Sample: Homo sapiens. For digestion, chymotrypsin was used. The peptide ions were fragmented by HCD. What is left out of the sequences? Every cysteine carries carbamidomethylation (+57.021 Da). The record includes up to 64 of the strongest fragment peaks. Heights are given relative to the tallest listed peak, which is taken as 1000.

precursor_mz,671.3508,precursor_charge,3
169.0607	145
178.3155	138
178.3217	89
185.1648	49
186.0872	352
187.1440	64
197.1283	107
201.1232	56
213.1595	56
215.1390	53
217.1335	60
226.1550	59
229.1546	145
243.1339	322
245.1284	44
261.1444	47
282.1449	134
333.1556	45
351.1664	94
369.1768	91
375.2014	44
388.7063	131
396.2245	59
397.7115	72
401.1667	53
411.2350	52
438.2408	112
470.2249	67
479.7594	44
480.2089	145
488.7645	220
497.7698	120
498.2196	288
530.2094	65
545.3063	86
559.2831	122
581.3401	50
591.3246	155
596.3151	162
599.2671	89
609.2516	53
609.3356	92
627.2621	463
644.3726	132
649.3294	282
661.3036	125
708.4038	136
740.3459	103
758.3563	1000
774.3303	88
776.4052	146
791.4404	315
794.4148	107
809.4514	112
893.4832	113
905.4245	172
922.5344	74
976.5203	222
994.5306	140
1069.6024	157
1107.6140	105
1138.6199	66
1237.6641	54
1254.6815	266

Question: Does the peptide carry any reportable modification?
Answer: No modification to report.

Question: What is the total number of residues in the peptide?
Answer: It contains 19 residues.

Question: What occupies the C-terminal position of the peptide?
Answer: Leucine or isoleucine, i.e. L/I.

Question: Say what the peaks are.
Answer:
b2-NH3: 169.0607
b2: 186.0872
int TL-CO: 187.1440
int TL-H2O: 197.1283
int TV: 201.1232
int TL: 215.1390
int FP-CO: 217.1335
int PK: 226.1550
y2-H2O: 243.1339
int FP: 245.1284
y2: 261.1444
int PPS: 282.1449
int PPSS: 369.1768
b8-H2O^2+: 388.7063
b8^2+: 397.7115
int PSSE: 401.1667
b4: 411.2350
b9-H2O^2+: 438.2408
b10-H2O^2+: 488.7645
b10^2+: 497.7698
int PPSSE: 498.2196
int PSSEE: 530.2094
b11-H2O^2+: 545.3063
b6: 596.3151
int PKANPT: 609.3356
int PPSSEE: 627.2621
y6: 661.3036
y7-H2O: 740.3459
y7: 758.3563
b8-H2O: 776.4052
b8: 794.4148
b9: 893.4832
y8: 905.4245
b10-H2O: 976.5203
b10: 994.5306
b11: 1107.6140
b12-NH3: 1237.6641
b12: 1254.6815

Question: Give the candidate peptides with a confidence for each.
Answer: GQPKANPTVTLFPPSSEEL [near certain]

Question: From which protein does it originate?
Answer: Immunoglobulin lambda-1 light chain (P0DOX8), residues 111 to 129; it is shared, with other genes numbering 2.

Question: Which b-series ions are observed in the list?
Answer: b2, b4, b6, b8, b9, b10, b11 and b12.

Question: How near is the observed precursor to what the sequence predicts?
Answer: Using the theoretical m/z of 671.3494, one obtains an error of +2.2 ppm.

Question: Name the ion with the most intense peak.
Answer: The signal at m/z 758.3563 corresponds to y7, namely the last 7 residues (PPSSEEL), charge 1+.